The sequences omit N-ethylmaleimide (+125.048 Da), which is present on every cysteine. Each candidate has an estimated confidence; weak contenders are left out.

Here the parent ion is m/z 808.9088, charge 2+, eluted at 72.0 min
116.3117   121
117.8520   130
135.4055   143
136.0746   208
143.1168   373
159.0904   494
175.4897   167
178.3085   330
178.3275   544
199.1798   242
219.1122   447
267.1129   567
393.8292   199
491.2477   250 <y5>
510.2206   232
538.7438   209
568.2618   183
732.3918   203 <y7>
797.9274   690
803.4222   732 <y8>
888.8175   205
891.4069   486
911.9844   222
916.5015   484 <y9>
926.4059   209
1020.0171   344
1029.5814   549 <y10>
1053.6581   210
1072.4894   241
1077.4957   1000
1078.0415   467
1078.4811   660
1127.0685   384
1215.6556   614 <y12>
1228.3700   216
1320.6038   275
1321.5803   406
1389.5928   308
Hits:
1) AGSDAGELIAQLSEAGK (prob. 90%)
Modified residues: none; Theoretical neutral mass: 1615.8053 Da; Mass error: -1.4 ppm; Explained intensity: 21%; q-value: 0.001; Observed mass: 1615.803 Da

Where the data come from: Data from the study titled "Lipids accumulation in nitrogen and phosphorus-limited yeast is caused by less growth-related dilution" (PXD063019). Organisms in this study: Yarrowia lipolytica and Rhodotorula toruloides. Recorded for this sample: strain: IFO0880; material: cells; method: label-free data-dependent acquisition, Orbitrap Fusion Lumos. Enzyme used for proteolysis: trypsin. Acquired with HCD fragmentation.